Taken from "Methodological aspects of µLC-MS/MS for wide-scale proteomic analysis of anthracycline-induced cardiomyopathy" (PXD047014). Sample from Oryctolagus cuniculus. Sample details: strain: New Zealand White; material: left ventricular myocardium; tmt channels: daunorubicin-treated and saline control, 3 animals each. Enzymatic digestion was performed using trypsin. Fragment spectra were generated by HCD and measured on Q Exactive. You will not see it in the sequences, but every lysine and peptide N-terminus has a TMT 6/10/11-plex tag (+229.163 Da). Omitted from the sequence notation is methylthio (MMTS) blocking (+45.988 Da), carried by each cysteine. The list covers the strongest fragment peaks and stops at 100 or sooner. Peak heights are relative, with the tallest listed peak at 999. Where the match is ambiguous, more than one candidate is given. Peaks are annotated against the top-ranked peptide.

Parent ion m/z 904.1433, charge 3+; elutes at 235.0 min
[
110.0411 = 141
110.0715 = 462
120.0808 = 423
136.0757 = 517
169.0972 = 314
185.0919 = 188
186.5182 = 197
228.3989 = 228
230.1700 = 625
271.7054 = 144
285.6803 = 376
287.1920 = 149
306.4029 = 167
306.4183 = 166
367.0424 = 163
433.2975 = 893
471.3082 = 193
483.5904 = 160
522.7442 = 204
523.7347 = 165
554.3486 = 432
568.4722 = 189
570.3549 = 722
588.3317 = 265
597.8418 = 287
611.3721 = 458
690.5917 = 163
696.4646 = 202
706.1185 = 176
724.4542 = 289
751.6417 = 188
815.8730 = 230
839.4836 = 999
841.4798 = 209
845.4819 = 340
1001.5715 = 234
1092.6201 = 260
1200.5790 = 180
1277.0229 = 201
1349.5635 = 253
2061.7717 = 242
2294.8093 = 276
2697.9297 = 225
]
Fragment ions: {"433.2975": "y2 +GK", "570.3549": "y3 +H", "285.6803": "y3++", "845.4819": "y5 +FQ", "1001.5715": "y7 +GV", "287.1920": "b1 +G", "554.3486": "b4 +PAV", "611.3721": "b5 +G", "724.4542": "b6 +I", "839.4836": "b7 +D", "1092.6201": "b10-H2O", "696.4646": "a6", "169.0972": "internal PA", "110.0715": "H immonium", "120.0808": "F immonium", "136.0757": "Y immonium", "230.1700": "whole tag"}
Interpretation: GPAVGIDLGTTYSCVGVFQHGK
Estimated probability: 0.90
Intensity explained: 60% | Bonds covered: 9 of 21 | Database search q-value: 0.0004 | Order taken from the database: P2-V4, L8-V15, G16-V17, F18-Q19, G21-K22